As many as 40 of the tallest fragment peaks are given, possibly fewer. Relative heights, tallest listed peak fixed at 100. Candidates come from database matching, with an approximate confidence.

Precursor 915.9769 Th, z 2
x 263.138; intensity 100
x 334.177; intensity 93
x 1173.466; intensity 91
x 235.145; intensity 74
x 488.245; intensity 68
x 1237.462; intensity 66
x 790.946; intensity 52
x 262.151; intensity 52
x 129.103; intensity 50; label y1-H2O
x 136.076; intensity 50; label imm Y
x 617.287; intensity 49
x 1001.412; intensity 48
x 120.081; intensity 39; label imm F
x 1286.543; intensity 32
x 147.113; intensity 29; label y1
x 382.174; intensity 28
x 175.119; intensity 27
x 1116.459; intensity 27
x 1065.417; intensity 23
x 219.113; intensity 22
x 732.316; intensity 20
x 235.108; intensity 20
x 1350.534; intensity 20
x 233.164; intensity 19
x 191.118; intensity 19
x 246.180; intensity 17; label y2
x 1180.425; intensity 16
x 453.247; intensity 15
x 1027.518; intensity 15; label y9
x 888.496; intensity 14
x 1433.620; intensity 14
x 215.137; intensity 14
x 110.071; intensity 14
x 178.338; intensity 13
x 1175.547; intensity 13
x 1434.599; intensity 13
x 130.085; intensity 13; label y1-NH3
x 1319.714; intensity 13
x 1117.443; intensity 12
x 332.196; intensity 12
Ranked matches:
- KEAQTVFYTLSSTEVK	tentative
Measured neutral mass: 1829.939 Da
Probably co-isolated: VYAFLGDGEM(+15.99)DEPESR (2+, m/z 915.90): y1 175.119, y2 262.151, b2 263.138, b3 334.177, y4 488.245, y5 617.287, y6 732.316, y9 1065.417, y11 1237.462

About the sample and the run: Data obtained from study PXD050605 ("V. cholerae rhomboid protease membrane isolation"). The specimen is from Vibrio cholerae O1 biovar El Tor str. N16961. Cells lysed by French Press, membranes pelleted by ultracentrifugation, SDS-PAGE gel cut into 10 bands, in-gel trypsin digestion, nanoLC-MS/MS on Orbitrap Fusion Lumos, data-dependent acquisition. Protease used: trypsin. The spectra were recorded on Orbitrap Fusion Lumos.